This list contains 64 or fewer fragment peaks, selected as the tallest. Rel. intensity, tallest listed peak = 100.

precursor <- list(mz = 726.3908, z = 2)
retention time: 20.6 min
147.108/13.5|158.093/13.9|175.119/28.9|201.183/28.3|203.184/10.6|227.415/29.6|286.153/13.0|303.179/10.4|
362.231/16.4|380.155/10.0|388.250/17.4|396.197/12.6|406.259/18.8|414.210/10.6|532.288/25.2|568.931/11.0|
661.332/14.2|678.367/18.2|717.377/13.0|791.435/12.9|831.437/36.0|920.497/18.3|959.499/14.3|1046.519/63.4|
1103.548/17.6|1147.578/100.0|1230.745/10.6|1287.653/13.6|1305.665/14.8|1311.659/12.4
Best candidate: [+304.2054]-TSQGLETQQR
Reliability: confident
Mods: an iTRAQ 8-plex tag on the N-terminus
Bond coverage: 8 of 9
Peaks accounted for: y1 175.119, y2 303.179, y4 532.288, y5 661.332, y7 831.437, y8 959.499, y9 1046.519, b1 406.259, b4 678.367, b6 920.497, y1-17 158.093, y2-17 286.153, y3-17 414.210, p-18^2 717.377

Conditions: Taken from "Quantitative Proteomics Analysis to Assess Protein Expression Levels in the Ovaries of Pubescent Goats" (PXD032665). Source species: Capra hircus. Recorded for this sample: strain: Anhui white goat; material: ovary; itraq mix: prepubertal and pubertal ovaries. Digestion was done with trypsin. Acquired on Q Exactive HF.